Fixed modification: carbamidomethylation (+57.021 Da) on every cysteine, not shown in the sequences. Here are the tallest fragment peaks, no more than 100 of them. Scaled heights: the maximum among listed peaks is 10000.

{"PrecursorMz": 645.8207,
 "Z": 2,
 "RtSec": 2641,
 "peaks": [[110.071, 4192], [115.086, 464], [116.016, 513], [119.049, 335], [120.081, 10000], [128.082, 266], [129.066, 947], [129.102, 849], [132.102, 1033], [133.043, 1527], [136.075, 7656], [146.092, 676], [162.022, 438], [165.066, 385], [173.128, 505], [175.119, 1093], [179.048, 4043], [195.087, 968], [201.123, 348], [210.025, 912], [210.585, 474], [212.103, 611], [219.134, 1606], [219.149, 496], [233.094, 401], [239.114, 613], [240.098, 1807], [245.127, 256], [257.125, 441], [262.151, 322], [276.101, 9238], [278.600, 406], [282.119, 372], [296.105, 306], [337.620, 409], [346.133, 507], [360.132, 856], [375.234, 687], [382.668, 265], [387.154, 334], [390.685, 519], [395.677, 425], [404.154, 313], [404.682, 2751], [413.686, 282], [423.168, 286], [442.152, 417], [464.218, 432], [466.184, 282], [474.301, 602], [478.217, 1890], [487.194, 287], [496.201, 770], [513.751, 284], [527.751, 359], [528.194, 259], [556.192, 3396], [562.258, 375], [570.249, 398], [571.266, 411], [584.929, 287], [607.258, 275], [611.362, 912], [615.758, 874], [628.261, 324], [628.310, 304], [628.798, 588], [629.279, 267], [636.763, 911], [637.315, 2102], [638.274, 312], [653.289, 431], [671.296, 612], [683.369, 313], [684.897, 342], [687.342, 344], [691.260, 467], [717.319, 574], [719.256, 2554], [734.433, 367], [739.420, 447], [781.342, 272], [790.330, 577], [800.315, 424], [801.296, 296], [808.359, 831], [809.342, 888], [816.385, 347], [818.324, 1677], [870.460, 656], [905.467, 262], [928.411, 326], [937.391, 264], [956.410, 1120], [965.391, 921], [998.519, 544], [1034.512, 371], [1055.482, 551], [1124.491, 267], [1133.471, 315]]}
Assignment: QQETTTHFVSL - 99%
Molecular formula: C56H87N15O20; Calculated monoisotopic mass: 1289.6252 Da; Share of listed intensity explained: 32%; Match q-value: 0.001; Termini: one end was not made by the enzyme; Residues the ladder does not order: T4-H7, F8-V9
Peaks accounted for:
110.07	immonium H
120.08	immonium F
132.10	y1
201.12	y2-H2O
219.13	y2
239.11	b2-H2O
240.10	b2-NH3
257.13	b2
404.68	b7-H2O 2+
413.69	b7 2+
478.22	b8-H2O 2+
527.75	b9-H2O 2+
570.25	b5-H2O
571.27	b10-H2O 2+
671.30	b6-H2O
808.36	b7-H2O
809.34	b7-NH3
905.47	y8
956.41	b8-NH3
1034.51	y9
1055.48	b9-NH3

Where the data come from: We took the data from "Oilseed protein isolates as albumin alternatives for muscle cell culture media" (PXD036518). Experimental condition: organism: Brassica napus; material: rapeseed protein isolate; extract: alkaline extraction, acid precipitation, soluble at pH 7.2, ultrafiltration 3 kDa. Digestion: trypsin. The mass spectrometer used was Orbitrap Exploris 480, with HCD as the fragmentation method.